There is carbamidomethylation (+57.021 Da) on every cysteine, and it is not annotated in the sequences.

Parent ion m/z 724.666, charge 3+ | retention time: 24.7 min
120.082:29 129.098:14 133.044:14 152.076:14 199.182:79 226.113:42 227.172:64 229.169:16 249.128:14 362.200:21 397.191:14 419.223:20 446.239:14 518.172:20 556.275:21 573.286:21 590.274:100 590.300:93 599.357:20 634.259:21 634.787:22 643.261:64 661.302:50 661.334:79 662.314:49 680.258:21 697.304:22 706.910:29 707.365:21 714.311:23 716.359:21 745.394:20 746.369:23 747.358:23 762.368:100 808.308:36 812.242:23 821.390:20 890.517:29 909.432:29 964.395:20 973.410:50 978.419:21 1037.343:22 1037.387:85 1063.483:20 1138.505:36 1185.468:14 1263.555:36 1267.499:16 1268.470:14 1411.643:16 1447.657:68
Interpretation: IIPQFM[Oxidation]CQGGDFTAGNGTGGK, strong, 90%
Elemental formula: C92H142N26O31S2
Calculated monoisotopic mass: 2170.9776 Da
Share of listed intensity explained: 46%
Observed mass: 2170.976 Da
Order not fixed by the main ion series: P3-F5, M6-Q8, G9-D11, G15-N16, T18-K21
Ions assigned: y4 at 362.200 | y5 at 419.223 | y7 at 590.300 | y8 at 661.334 | y9 at 762.368 | y10 at 909.432 | y13 at 1138.505 | y19^2 at 973.410 | b2 at 227.172 | b5 at 599.357 | b11 at 1263.555 | y12-H2O at 1063.483 | y19-H2O^2 at 964.395 | b13-CH4SO at 1447.657 | a2 at 199.182 | internal PQFM[Oxidation]CQ at 808.308 | imm(F) at 120.082 | imm(C(cam)) at 133.044

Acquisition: Taxonomy: Opisthorchis viverrini. Conditions of this sample: material: extracellular vesicles pelleting at 15,000 g (microvesicles); extract: EV cargo (luminal) proteins. The proteins underwent trypsin digestion. Instrument | TripleTOF 6600.